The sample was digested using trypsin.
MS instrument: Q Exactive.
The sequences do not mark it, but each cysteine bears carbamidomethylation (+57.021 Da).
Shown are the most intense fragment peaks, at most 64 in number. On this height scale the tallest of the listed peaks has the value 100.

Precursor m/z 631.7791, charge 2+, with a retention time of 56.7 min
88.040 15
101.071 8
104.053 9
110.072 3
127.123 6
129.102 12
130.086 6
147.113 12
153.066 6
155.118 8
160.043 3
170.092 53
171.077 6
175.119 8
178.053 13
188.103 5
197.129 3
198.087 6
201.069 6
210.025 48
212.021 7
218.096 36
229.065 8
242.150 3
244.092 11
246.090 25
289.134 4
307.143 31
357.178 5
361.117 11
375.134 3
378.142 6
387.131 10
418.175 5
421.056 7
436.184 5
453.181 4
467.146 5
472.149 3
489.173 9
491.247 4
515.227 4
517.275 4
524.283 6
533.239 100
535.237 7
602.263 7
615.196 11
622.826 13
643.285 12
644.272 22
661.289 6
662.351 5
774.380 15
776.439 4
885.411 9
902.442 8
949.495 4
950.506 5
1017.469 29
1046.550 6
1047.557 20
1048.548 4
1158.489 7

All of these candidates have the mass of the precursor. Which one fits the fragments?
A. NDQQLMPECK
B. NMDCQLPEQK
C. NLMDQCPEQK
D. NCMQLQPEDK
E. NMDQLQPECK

Best fit: E

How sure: 99%
Marked peaks:
immonium D: 88.04
immonium Q: 101.07
immonium M: 104.05
y_1-H2O: 129.10
y_1-NH3: 130.09
y_1: 147.11
a_2: 218.10
b_2-NH3: 229.07
internal QL: 242.15
internal DQ: 244.09
b_2: 246.09
y_2-H2O: 289.13
y_2: 307.14
internal DQL: 357.18
b_3: 361.12
internal MDQ: 375.13
internal PEC: 387.13
y_3-H2O: 418.18
y_3: 436.18
b_4-NH3: 472.15
b_4: 489.17
y_4-H2O: 515.23
y_4: 533.24
b_5: 602.26
y_5-H2O: 643.29
y_5-NH3: 644.27
y_5: 661.29
y_6: 774.38
y_7-NH3: 885.41
y_7: 902.44
y_8: 1017.47